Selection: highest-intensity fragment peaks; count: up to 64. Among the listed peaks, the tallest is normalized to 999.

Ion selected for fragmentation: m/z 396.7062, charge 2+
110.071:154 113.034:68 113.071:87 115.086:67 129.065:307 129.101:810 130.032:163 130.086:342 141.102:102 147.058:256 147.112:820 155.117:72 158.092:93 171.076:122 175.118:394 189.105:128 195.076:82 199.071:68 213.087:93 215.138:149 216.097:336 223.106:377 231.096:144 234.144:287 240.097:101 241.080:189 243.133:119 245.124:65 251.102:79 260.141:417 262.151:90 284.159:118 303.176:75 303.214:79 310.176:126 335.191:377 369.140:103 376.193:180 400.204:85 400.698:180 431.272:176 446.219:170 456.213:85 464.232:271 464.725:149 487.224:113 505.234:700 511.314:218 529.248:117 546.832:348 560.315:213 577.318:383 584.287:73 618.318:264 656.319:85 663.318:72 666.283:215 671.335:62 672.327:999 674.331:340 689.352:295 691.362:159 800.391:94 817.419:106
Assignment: TNLETSK
ID confidence: very high, 99%
Close rivals: none
Mods: none; Elemental formula: C32H57N9O14; Theoretical neutral mass: 791.4025 Da; Matched intensity: 32%; Bonds covered: 6 of 6; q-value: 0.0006; Protein: Non-structural maintenance of chromosomes element 3 homolog (NSMCE3, Q96MG7); Protein positions: 254-260; Protein's organism: Homo sapiens; Residues the ladder does not order: none
Peak annotations:
147.112  y1
234.144  y2
335.191  y3
464.232  y4
577.318  y5
691.362  y6
216.097  b2
129.101  y1-H2O
130.086  y1-NH3
446.219  y4-H2O
674.331  y6-NH3
199.071  b2-NH3

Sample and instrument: The sample material stems from Homo sapiens. The sample: strain: A549; material: cell lysate immunoprecipitate; extract: anti-FLAG immunoprecipitation. Digestion: trypsin. The spectra come from Orbitrap Exploris 480, and fragmentation was by HCD.